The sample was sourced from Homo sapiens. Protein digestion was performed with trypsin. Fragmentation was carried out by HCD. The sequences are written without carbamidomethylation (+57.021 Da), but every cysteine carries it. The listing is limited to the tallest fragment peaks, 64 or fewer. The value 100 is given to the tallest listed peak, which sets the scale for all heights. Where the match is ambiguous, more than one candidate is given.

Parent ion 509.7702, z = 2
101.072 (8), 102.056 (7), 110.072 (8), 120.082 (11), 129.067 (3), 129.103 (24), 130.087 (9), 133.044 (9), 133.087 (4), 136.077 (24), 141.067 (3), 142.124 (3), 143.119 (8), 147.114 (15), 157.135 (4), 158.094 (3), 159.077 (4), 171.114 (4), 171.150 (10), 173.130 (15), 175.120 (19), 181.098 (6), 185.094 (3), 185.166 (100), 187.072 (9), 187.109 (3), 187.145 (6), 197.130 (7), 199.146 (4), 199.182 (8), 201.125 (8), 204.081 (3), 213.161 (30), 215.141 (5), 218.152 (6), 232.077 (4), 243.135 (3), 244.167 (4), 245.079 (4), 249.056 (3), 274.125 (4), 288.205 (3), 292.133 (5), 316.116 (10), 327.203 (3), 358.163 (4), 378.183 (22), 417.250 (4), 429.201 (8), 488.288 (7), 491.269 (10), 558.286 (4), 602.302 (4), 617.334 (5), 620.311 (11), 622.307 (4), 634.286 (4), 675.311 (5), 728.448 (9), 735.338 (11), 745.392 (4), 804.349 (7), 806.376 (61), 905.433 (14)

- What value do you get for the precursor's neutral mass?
  1017.526 Da; that is (m/z − 1.00728) times 2.

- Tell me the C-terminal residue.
  Lysine, written K.

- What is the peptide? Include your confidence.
  IVADQ[Deamidated]LCAK (prob. 0.99)

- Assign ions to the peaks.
  a2 185.166
y7 806.376
b2 213.161
y1-H2O 129.103
y3 378.183
y1 147.114
y5 620.311
y6 735.338
int(ADQ[Deamidated]) 316.116
y4 491.269
Imm-C(cam) 133.044
int(AD) 187.072
y1-NH3 130.087
y2-NH3 201.125
int(ADQ[Deamidated]L) 429.201
int(VA-CO) 143.119
y2 218.152
int(Q[Deamidated]L-CO) 215.141
int(DQ[Deamidated]) 245.079
int(CA) 232.077
int(LC) 274.125
int(VA) 171.114
int(DQ[Deamidated]L) 358.163
int(AD-CO) 159.077
int(CA-CO) 204.081
int(Q[Deamidated]L) 243.135

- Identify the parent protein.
  IST1 homolog (IST1, P53990), residues 119 to 127.

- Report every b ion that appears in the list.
  b2.